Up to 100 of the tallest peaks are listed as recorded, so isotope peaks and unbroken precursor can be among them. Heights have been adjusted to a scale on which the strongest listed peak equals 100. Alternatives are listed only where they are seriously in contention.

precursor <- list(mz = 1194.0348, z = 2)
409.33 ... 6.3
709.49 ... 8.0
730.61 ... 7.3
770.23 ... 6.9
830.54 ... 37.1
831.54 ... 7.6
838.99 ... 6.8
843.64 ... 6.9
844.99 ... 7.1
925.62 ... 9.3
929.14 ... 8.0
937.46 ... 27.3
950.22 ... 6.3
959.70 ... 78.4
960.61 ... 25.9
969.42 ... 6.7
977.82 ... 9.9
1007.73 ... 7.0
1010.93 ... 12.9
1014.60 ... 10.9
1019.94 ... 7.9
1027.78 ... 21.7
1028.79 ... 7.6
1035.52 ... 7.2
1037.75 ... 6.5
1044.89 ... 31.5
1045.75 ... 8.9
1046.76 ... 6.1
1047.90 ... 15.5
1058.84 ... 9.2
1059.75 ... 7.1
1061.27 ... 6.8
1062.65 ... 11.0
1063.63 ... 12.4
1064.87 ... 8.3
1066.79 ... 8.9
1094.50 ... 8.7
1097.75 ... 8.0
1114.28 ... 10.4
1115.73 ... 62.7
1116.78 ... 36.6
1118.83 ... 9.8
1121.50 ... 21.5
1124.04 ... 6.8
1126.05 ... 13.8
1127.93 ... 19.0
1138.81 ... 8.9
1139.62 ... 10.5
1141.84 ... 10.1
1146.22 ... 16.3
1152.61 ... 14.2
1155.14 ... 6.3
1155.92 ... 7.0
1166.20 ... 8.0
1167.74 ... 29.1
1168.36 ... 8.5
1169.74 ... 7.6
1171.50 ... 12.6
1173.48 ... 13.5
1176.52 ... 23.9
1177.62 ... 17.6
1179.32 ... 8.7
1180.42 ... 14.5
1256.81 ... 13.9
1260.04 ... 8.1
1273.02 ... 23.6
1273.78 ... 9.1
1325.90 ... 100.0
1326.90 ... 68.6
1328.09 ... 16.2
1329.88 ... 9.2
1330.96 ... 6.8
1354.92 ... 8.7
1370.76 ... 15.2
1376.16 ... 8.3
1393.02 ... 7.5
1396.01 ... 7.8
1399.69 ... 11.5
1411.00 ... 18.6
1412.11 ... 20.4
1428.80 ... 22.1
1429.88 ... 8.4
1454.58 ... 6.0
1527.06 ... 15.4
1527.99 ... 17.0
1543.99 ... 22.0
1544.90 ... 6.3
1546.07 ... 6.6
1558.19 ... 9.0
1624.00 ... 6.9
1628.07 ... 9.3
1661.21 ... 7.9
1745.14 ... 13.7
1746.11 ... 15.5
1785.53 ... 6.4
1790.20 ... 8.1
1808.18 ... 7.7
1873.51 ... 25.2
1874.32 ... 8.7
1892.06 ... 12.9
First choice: FFGGSFSNW[Dioxidation]PIGVESYEFER
Match confidence: 90%
Modifications: dioxidation on W9; Elemental formula: C112H147N25O34; Monoisotopic mass: 2386.0542 Da; Precursor error: +0.3 ppm; Matched intensity: 46%; Bonds covered: 11 of 19; Source protein: Amine oxidase domain-containing protein (SELMODRAFT_446650, D8ST96); Taxon: Selaginella moellendorffii; Neutral mass: 2386.055 Da; Order not fixed by the main ion series: F1-G4, P10-I11, S15-Y16, E17-R20
Interpreted peaks:
b4	409.33
b7	730.61
y6	830.54
y6 13C	831.54
y7	959.70
y7 13C	960.61
b9-H2O	1044.89
y8	1058.84
y8 13C	1059.75
b9	1062.65
y9-H2O	1097.75
y9	1115.73
y9 13C	1116.78
b10-H2O	1141.84
y11	1325.90
y11 13C	1326.90
b12	1329.88
b12 13C	1330.96
b13-H2O	1411.00
b13-H2O 13C	1412.11
b13	1428.80
b13 13C	1429.88
y12	1543.99
y12 13C	1544.90
b15-NH3	1628.07
y14	1745.14
y14 13C	1746.11
b16	1808.18
y15	1892.06

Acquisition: Sample source (organism): Selaginella moellendorffii. The protease here was trypsin. The instrument in this experiment was Orbitrap Fusion Lumos. Low-resolution MS/MS; allow 0.5 m/z on fragment masses.